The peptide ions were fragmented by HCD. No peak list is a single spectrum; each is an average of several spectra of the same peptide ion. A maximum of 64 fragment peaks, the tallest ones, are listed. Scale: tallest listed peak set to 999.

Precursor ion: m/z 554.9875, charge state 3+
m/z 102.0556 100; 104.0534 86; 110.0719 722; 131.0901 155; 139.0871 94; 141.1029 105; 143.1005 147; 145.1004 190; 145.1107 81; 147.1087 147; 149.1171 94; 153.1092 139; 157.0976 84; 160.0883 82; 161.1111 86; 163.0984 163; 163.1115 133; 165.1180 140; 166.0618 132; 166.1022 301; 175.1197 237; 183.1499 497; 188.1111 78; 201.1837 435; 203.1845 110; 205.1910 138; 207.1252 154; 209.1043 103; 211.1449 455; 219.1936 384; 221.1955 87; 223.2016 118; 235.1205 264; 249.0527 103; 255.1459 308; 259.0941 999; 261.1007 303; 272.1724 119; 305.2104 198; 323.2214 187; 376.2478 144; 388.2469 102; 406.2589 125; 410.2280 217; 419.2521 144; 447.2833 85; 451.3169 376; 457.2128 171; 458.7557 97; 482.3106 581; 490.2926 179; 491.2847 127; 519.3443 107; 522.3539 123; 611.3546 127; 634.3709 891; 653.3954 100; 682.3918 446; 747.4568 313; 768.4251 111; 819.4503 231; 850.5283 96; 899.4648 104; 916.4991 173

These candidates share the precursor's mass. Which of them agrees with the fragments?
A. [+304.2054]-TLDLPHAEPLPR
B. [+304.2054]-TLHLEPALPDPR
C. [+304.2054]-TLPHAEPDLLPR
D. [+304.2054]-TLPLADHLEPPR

Option: A; peptide: [+304.2054]-TLDLPHAEPLPR.

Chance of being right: 99%
Matched peaks: 102.06 = imm. E | 110.07 = imm. H | 175.12 = y1 | 255.15 = y2-17 | 272.17 = y2 | 305.21 = tag ion | 406.26 = b1 | 410.23 = y7^2+ | 458.76 = y8^2+ | 482.31 = y4 | 491.28 = b6^2+ | 519.34 = b2 | 611.35 = y5 | 634.37 = b3 | 682.39 = y6 | 747.46 = b4 | 819.45 = y7 | 899.46 = y8-17 | 916.50 = y8